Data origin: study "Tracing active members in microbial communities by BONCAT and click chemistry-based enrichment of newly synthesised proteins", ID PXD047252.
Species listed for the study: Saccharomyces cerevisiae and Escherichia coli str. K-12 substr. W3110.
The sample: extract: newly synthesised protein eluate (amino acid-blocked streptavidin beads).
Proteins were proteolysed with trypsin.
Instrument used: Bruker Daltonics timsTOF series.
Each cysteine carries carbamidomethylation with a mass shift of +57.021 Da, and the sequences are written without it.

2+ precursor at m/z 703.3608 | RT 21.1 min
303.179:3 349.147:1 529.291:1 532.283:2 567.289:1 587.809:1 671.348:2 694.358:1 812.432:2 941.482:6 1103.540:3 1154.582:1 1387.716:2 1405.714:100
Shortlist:
* AYNVEAARVEQR (60%)
* something unlisted (40%)
Neutral mass: 1404.707 Da
Peak identities: prec (1405.714), y8-NH3 (941.482), y2 (303.179), b10 (1103.540), y7-NH3 (812.432), y10-NH3 (1154.582), y9 2+ (529.291), b3 (349.147), prec-H2O 2+ (694.358)